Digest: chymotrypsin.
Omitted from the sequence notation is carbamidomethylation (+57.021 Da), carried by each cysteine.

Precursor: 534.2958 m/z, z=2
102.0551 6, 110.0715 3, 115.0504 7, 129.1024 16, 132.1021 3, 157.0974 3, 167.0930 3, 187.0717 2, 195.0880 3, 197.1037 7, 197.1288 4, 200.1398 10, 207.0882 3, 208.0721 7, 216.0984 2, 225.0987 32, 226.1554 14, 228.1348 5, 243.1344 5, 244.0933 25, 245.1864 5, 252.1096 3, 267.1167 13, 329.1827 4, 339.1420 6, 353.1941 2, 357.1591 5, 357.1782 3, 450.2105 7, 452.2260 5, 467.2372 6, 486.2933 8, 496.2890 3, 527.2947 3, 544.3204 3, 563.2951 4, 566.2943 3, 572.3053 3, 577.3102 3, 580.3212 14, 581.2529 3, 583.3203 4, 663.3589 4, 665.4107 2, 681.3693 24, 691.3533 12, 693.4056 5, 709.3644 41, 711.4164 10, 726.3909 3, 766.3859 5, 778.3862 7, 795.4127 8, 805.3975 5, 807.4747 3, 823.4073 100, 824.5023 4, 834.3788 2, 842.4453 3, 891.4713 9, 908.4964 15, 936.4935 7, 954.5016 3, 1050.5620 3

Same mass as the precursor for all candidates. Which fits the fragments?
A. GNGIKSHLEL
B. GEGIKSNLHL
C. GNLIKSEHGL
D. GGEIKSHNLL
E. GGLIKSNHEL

Option D, GGEIKSHNLL.

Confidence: almost certain, 99%
Labelled peaks: 102.06 imm. E; 110.07 imm. H; 115.05 b2; 132.10 y1; 187.07 GE internal; 197.10 SH-CO internal; 200.14 NL-CO internal; 207.09 SH-H2O internal; 216.10 a3; 225.10 SH internal; 228.13 NL internal; 243.13 EI internal; 244.09 b3; 245.19 y2; 252.11 HN internal; 329.18 a4; 339.14 SHN internal; 353.19 KSH internal; 357.18 b4; 452.23 SHNL internal; 467.24 KSHN internal; 496.29 y4; 566.29 y5-NH3; 572.31 b6; 583.32 y5; 681.37 a7; 691.35 b7-H2O; 693.41 y6-H2O; 709.36 b7; 711.42 y6; 795.41 a8; 805.40 b8-H2O; 807.47 y7-NH3; 823.41 b8; 824.50 y7; 908.50 a9; 936.49 b9